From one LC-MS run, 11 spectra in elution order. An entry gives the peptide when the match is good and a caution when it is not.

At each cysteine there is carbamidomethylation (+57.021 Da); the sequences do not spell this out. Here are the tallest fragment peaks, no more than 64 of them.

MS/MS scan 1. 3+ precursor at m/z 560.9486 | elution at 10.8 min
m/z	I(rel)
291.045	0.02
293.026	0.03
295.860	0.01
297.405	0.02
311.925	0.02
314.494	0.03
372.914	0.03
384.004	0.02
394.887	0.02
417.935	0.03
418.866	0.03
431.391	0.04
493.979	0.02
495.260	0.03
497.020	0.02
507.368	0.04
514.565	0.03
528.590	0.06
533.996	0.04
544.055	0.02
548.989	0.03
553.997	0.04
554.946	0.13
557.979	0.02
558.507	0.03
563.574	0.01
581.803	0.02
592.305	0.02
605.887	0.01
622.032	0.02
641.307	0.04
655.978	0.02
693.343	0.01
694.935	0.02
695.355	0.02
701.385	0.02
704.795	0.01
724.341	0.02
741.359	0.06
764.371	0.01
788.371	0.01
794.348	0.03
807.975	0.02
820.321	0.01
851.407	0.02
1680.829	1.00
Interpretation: VTDEKKESATAESASK, probability 90%
Formula: C68H117N19O30
Intensity explained: 56%
Bond coverage: 6 of 15
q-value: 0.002
Order not shown by the fragments: V1-K6, A11-A14, S15-K16
Fragment matches: 554.946 is p-H2O(3+); 592.305 is y(6); 693.343 is y(7); 701.385 is b(6); 724.341 is b(14)(2+); 764.371 is y(8); 851.407 is y(9); 1680.829 is p

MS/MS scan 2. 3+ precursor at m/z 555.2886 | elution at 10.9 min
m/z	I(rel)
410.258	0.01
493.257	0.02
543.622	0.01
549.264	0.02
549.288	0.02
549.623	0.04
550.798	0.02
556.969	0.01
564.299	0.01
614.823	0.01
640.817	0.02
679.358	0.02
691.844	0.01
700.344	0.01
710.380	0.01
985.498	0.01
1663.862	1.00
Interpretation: SGTKRPASEAAATTSTK, probability 60%
Fragment matches: 493.257 is b(10)(2+); 549.288 is p-H2O(3+); 549.623 is p-NH3(3+); 564.299 is b(12)(2+); 614.823 is b(13)(2+); 679.358 is y(7); 700.344 is b(15)-NH3(2+); 985.498 is b(10); 1663.862 is p

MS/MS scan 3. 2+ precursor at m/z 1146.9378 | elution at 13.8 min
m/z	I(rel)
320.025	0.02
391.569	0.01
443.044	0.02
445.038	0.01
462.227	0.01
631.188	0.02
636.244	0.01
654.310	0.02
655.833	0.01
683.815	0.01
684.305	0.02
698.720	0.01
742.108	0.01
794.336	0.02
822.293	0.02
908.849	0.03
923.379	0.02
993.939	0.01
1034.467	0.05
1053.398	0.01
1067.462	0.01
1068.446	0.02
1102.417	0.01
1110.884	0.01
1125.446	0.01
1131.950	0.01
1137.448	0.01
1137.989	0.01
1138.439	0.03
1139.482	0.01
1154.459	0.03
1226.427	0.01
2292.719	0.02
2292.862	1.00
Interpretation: GMSGGSESEEGMSGSEGGMSGGGGSK, probability 90%
Formula: C84H137N27O42S3
Intensity explained: 77%
Bond coverage: 7 of 25
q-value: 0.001
Order not shown by the fragments: G1-S6, E7-E9, E10-M12, G14-S15, G17-S20, G21-K26
Fragment matches: 462.227 is y(6); 794.336 is y(10); 822.293 is b(9); 908.849 is y(20)(2+); 923.379 is y(11); 1067.462 is y(13); 1137.448 is y(14)-NH3; 1138.439 is p-NH3(2+); 1154.459 is y(14); 1226.427 is b(13); 2292.862 is p

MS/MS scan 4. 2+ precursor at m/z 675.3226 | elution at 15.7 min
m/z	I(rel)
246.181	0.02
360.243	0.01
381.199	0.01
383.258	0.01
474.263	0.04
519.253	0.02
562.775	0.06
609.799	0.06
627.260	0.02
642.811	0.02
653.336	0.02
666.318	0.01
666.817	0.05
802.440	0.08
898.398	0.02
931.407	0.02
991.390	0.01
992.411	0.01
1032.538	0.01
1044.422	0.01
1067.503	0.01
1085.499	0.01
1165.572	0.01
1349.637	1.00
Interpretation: MGETEKAEDALR, probability 90%
Formula: C54H92N16O22S
Intensity explained: 83%
Bond coverage: 5 of 11
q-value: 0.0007
Order not shown by the fragments: G2-E3, T4-E5, K6-E8, A10-R12
Fragment matches: 474.263 is y(4); 609.799 is y(11)(2+); 666.318 is p-H2O(2+); 666.817 is p-NH3(2+); 802.440 is y(7); 991.390 is b(9); 1032.538 is y(9); 1044.422 is b(10)-H2O; 1349.637 is p

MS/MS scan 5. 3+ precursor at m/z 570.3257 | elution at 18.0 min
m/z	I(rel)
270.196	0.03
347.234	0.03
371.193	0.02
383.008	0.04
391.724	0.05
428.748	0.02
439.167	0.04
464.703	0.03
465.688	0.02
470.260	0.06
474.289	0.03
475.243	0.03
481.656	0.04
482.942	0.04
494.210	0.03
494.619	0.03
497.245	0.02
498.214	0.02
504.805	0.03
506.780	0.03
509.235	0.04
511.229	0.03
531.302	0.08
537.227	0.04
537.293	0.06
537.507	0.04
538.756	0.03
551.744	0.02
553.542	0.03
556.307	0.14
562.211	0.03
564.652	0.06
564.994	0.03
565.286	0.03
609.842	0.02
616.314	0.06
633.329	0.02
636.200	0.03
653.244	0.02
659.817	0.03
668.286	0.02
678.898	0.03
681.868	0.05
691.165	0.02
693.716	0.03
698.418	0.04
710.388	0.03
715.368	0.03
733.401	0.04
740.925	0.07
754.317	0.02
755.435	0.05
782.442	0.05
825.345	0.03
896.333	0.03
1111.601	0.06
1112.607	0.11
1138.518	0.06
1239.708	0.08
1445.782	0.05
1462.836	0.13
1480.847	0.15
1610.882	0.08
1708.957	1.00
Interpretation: VEQLKPGTTGHTLTVK, probability 90%
Formula: C75H129N21O24
Intensity explained: 54%
Bond coverage: 7 of 15
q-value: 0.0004
Order not shown by the fragments: V1-E2, Q3-L4, P6-T8, H11-L13, T14-K16
Fragment matches: 347.234 is y(3); 371.193 is internal EQL; 428.748 is y(8)(2+); 470.260 is b(4); 556.307 is y(11)(2+); 564.652 is p-NH3(3+); 681.868 is b(13)(2+); 698.418 is y(6); 740.925 is y(14)(2+); 755.435 is y(7); 1111.601 is y(11); 1239.708 is y(12); 1445.782 is b(14)-H2O; 1462.836 is y(14)-H2O; 1480.847 is y(14); 1708.957 is p

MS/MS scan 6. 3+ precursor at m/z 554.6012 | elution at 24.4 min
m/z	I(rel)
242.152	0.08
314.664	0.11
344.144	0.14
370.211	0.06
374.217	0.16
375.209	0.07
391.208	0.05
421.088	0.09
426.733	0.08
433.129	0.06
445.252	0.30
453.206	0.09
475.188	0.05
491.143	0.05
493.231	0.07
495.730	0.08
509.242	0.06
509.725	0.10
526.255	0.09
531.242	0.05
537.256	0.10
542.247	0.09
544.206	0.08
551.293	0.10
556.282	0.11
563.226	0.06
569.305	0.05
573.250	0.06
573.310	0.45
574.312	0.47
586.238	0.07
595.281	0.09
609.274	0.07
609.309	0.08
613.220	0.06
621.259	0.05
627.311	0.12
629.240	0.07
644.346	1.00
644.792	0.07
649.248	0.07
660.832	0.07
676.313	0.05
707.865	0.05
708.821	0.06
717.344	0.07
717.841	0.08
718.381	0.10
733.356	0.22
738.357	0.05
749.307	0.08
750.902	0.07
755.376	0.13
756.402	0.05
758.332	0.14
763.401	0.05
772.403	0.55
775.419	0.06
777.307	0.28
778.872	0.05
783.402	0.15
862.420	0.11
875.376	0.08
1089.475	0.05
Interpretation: IDDMSSQLQAQAAQR, probability 99%
Formula: C66H112N22O26S
Intensity explained: 50%
Bond coverage: 10 of 14
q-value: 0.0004
Order not shown by the fragments: I1-D2, A13-R15
Fragment matches: 344.144 is b(3); 370.211 is internal QLQ; 374.217 is y(3); 445.252 is y(4); 475.188 is b(4); 544.206 is b(5)-H2O; 556.282 is y(5)-NH3; 573.310 is y(5); 627.311 is y(6)-NH3; 644.346 is y(6); 649.248 is b(6); 708.821 is y(13)-NH3(2+); 717.344 is y(13)(2+); 717.841 is y(13)(2+) M+1; 749.307 is a(7); 755.376 is y(7)-NH3; 772.403 is y(7); 777.307 is b(7); 1089.475 is b(10)

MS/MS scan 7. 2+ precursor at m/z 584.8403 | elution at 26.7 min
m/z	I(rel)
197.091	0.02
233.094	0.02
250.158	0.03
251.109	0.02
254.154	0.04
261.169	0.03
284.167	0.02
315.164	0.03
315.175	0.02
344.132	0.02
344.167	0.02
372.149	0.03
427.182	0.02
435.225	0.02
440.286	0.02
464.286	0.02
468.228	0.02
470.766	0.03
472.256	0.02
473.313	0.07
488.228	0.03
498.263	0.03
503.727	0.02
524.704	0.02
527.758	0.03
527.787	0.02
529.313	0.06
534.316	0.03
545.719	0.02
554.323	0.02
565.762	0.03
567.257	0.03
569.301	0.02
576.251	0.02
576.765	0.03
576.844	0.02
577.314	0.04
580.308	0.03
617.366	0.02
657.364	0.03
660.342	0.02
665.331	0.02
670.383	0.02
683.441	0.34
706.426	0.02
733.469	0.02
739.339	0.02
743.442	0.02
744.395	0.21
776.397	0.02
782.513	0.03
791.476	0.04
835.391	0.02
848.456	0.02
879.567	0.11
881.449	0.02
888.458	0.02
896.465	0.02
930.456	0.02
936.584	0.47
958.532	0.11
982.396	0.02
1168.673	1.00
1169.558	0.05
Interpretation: TMGPVPLPTKK, probability 99%
Formula: C53H93N13O14S
Intensity explained: 57%
Bond coverage: 6 of 10
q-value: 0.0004
Order not shown by the fragments: P6-L7, P8-K11
Fragment matches: 233.094 is b(2); 440.286 is y(8)(2+); 468.228 is b(5)-H2O; 473.313 is y(4); 534.316 is y(10)(2+); 683.441 is y(6); 782.513 is y(7); 879.567 is y(8); 936.584 is y(9); 1168.673 is p

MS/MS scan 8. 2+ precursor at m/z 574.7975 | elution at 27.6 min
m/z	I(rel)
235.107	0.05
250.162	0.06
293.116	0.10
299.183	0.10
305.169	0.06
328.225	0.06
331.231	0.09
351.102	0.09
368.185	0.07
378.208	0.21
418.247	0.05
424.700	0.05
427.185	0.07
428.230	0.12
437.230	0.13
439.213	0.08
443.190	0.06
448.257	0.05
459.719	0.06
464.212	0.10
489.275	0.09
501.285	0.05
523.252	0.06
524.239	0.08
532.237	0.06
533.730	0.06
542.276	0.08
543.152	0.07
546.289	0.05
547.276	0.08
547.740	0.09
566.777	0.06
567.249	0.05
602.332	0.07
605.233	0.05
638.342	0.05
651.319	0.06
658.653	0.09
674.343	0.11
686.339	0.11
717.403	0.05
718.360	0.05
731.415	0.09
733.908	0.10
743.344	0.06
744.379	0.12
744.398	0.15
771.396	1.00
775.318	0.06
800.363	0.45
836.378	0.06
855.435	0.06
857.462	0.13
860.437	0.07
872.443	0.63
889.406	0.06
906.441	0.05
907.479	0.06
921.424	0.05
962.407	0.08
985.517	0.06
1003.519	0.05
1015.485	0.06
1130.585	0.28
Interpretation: YLTPQEIER, probability 99%
Formula: C51H81N13O17
Intensity explained: 31%
Bond coverage: 5 of 8
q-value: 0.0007
Order not shown by the fragments: E6-R9
Fragment matches: 378.208 is b(3); 546.289 is y(4); 674.343 is y(5); 771.396 is y(6); 855.435 is y(7)-NH3; 872.443 is y(7); 985.517 is y(8)

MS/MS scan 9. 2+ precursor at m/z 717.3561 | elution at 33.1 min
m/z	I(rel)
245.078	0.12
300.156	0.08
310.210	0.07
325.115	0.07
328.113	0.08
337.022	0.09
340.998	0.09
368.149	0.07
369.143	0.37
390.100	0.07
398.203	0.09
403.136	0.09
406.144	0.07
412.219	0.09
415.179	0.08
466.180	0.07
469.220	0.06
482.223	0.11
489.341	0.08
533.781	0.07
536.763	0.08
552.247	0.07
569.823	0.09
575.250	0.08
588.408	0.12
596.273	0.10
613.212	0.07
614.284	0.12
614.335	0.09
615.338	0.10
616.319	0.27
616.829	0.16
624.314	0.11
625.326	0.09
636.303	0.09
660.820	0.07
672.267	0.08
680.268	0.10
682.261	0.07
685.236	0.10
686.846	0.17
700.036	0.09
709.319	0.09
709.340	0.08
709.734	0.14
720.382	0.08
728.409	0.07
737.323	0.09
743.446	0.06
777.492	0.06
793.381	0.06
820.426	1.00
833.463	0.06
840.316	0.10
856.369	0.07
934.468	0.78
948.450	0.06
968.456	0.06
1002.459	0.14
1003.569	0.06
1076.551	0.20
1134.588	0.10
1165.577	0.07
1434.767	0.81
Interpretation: DSPSINPVSYAQR, probability 90%
Formula: C61H96N18O22
Intensity explained: 38%
Bond coverage: 5 of 12
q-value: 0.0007
Order not shown by the fragments: D1-S2, S4-I5, P7-V8, S9-R13
Fragment matches: 369.143 is b(4)-H2O; 398.203 is internal NPVS; 412.219 is internal PSIN; 482.223 is b(5)-H2O; 596.273 is b(6)-H2O; 614.284 is b(6); 616.319 is y(11)(2+); 624.314 is y(5); 793.381 is b(8)-NH3; 820.426 is y(7); 934.468 is y(8); 1134.588 is y(10)

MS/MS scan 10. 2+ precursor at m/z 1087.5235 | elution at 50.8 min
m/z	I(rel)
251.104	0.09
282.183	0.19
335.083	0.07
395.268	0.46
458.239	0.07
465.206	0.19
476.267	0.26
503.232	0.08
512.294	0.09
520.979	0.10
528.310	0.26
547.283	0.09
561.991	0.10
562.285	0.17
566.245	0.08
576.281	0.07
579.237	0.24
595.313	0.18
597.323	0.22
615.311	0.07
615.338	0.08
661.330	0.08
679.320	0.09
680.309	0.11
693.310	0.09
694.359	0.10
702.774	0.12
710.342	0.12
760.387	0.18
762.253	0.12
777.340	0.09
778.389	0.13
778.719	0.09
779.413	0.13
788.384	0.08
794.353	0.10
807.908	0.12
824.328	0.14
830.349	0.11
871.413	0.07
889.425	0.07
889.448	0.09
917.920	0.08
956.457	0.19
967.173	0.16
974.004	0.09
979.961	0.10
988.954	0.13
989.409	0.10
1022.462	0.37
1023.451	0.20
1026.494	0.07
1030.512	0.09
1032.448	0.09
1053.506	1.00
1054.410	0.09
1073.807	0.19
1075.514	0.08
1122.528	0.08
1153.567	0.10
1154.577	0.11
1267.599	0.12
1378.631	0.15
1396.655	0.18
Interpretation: VVTIDSYEDVPTYSEESLK, probability 90%
Formula: C96H148N20O37
Intensity explained: 43%
Bond coverage: 8 of 18
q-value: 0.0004
Order not shown by the fragments: V1-D5, T12-E15, E16-K19
Fragment matches: 251.104 is internal SY; 282.183 is b(3)-H2O; 395.268 is b(4)-H2O; 476.267 is y(4); 528.310 is b(5); 597.323 is b(6)-H2O; 615.338 is b(6); 760.387 is b(7)-H2O; 778.389 is b(7); 889.425 is b(8)-H2O; 956.457 is y(8); 1022.462 is b(9); 1053.506 is y(9); 1267.599 is y(11); 1378.631 is y(12)-H2O; 1396.655 is y(12)

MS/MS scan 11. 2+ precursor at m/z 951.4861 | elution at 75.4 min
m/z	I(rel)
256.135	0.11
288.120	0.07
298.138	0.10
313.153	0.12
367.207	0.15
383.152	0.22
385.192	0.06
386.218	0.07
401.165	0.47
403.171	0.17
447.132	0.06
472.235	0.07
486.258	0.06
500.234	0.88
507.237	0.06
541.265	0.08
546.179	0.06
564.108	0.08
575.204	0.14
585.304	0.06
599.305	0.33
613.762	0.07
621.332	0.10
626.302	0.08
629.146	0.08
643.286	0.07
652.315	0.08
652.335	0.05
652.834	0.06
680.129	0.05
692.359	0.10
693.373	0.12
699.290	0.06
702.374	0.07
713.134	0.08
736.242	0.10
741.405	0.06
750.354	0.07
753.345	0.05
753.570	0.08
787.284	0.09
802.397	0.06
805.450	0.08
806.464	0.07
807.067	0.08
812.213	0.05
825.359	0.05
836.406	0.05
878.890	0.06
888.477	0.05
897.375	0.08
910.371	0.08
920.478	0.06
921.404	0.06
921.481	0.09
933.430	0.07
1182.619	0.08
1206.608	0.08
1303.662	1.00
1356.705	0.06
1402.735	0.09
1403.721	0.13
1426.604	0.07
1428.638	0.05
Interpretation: (+42.01)-ATEGVVPSAQDIAAEFVR, probability 90%
Formula: C83H132N22O29
Intensity explained: 49%
Bond coverage: 8 of 17
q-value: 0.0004
Order not shown by the fragments: A1-G4, S8-Q10, A14-R18
Fragment matches: 288.120 is internal TEG; 383.152 is b(4)-H2O; 401.165 is b(4); 500.234 is b(5); 599.305 is b(6); 621.332 is y(5); 652.335 is y(12)(2+); 652.834 is y(12)(2+) M+1; 692.359 is y(6); 805.450 is y(7); 836.406 is b(9)-H2O; 920.478 is y(8); 1206.608 is y(11); 1303.662 is y(12); 1402.735 is y(13)

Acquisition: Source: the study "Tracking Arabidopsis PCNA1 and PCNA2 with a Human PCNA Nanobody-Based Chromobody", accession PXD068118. Biological source: Arabidopsis thaliana. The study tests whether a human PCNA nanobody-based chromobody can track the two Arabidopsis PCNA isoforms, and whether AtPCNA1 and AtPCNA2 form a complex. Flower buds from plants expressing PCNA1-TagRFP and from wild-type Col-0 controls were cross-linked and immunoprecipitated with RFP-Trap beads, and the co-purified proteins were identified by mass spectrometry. Conditions of this sample: material: flower buds; genotype: pPCNA1-PCNA1-TagRFP expressing; treatment: pull-down with RFP-Trap; extract: formaldehyde cross-linked RFP-Trap immunoprecipitate. The protease used was trypsin. Data acquired on timsTOF Pro 2.